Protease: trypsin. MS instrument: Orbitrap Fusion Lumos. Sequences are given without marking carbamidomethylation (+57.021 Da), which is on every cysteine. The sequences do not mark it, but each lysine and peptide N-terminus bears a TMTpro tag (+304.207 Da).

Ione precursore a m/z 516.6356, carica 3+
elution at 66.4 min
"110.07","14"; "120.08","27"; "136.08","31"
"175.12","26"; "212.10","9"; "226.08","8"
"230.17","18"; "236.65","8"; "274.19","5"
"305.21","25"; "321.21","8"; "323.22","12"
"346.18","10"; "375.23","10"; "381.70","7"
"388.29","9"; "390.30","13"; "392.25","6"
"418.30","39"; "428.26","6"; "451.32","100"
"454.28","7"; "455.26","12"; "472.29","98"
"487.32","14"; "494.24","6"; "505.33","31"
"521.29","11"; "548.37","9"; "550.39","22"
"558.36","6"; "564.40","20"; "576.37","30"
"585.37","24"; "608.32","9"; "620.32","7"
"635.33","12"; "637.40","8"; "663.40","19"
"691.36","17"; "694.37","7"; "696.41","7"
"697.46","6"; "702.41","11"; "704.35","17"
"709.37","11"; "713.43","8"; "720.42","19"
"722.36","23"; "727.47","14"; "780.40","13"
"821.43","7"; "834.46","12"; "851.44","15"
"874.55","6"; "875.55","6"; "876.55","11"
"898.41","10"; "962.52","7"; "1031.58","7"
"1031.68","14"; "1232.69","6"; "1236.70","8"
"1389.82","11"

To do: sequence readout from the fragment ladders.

The precursor m/z of 516.6356 at charge 3+ translates to a neutral mass of 1546.885 Da.

y series read C-terminus first; origin at water plus a proton (19.018):
y1 451.32: +432.30 = K(+304.21)
y2 550.39: +99.07 = V
y3 697.46: +147.07 = F
Taking the last y ion from MH+ leaves 850.43 = an unread stretch

Series: b; read from: N-terminus; start: a proton (1.007):
b1 392.25: +391.24 = S with the terminal +304.21
b3 608.32: +216.07 = a gap consistent with D + T, or E + S
b4 709.37: +101.05 = T
b5 780.40: +71.03 = A
b6 851.44: +71.04 = A
The whole peptide (MH+ - H2O) lies 678.44 above the last b ion, matching an unread stretch

Putting the steps together: S[216.07]TAAFVK. This is not a full sequence.

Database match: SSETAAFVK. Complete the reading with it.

SE accounts for the 216.07 gap (calc. 216.075).
Peptide mass: 1546.885 Da (calculated).

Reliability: 0.98
Fragment matches: Imm-F 120.08; intact tag 305.21; b1 392.25; y1 451.32; y2 550.39; b3 608.32; b4-18 691.36; y3 697.46; b4 709.37; b5 780.40; b6 851.44